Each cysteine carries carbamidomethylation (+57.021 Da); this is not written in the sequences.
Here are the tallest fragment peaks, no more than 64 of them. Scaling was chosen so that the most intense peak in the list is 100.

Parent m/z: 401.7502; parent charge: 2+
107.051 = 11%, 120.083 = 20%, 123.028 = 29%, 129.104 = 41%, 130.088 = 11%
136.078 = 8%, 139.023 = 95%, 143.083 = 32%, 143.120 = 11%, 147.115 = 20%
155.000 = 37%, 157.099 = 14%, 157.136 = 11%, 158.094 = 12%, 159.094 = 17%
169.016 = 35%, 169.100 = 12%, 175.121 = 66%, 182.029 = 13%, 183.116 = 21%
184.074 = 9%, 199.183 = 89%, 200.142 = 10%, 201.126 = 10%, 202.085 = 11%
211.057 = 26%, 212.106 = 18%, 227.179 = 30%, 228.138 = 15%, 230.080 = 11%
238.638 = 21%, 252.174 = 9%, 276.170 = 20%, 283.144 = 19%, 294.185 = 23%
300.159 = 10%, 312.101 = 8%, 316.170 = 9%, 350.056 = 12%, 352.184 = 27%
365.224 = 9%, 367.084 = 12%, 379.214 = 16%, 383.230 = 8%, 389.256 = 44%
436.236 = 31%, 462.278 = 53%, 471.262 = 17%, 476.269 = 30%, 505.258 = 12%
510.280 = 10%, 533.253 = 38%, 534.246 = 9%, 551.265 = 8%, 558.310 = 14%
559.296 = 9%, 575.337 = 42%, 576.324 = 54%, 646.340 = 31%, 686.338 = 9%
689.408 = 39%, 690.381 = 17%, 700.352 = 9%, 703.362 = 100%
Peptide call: ILNPAFK
Posterior probability: 95%
Formula: C39H63N9O9
Bonds covered: 6 of 6
Assigned peaks: y1+ (147.12), y2+ (294.19), y3+ (365.22), y4+ (462.28), y5+ (576.32), y6+ (689.41), b2+ (227.18), y1-H2O+ (129.10), y1-NH3+ (130.09), y5-NH3+ (559.30), a2+ (199.18), int(NPA) (283.14), int(PAF) (316.17), F immonium (120.08)

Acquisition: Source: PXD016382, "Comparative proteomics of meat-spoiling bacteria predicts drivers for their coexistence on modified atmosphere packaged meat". The sample: material: bacterial cells; medium: meat simulation medium; time: exponential growth phase. Proteins were subjected to digestion with trypsin. Instrument: Q Exactive HF-X (fragmentation by HCD).